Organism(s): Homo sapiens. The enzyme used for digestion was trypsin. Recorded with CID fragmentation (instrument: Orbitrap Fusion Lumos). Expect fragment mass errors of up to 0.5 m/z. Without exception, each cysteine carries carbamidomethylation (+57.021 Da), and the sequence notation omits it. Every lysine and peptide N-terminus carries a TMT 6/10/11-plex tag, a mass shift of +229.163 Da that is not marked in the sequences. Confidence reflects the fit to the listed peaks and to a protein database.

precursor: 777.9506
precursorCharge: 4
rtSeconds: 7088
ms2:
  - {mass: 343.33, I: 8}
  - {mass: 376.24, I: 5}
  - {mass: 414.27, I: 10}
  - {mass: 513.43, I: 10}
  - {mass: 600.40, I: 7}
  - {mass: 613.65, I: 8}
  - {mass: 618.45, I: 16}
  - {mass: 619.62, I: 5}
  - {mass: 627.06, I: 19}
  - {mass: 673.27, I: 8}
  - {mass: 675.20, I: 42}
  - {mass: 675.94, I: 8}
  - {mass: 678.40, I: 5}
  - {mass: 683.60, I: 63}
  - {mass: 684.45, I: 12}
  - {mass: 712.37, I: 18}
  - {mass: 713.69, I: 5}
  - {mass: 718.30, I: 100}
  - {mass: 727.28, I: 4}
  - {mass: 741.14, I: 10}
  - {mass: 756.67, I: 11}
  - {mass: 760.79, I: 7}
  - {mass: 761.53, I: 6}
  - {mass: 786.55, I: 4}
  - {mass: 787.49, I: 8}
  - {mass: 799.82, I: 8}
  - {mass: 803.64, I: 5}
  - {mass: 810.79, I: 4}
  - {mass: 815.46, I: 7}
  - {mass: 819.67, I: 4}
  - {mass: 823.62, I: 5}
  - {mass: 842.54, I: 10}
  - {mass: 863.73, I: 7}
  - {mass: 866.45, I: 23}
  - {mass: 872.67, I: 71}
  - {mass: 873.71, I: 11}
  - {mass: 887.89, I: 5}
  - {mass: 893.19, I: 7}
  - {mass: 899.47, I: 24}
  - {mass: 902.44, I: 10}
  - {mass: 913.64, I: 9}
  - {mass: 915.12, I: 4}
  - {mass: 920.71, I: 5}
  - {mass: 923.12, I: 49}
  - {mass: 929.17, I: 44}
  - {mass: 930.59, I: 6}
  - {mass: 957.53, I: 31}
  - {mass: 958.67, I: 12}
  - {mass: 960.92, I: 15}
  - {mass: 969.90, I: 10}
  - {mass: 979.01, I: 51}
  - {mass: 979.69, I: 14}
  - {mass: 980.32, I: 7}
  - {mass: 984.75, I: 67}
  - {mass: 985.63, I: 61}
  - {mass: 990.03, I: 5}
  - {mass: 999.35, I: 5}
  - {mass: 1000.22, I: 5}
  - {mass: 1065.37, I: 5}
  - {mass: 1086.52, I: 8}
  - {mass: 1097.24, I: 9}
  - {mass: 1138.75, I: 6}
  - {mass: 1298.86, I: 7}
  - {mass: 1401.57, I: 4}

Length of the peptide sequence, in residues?
The peptide has 24 residues.

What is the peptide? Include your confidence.
IAVSIEDEANKDLPPAALLYRPVR (almost certain)

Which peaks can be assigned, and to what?
343.33	b1
414.27	b2
513.43	b3
600.40	b4
627.06	y11++
673.27	y5-NH3
675.20	y16+++
683.60	y12++
718.30	y17+++
741.14	y13++
756.67	y18+++
786.55	y6-NH3
799.82	y19+++
803.64	y6
842.54	b6
866.45	y21+++
872.67	b12++
899.47	y22+++ or y7-NH3
913.64	b21+++
923.12	y23+++
929.17	b13++
957.53	b7
958.67	b7 isotope
979.01	b23+++
1086.52	b8
1097.24	b17++
1138.75	y10-NH3
1298.86	y21++

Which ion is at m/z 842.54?
m/z 842.54 is b6: the first 6 residues (IAVSIE), charge 1+.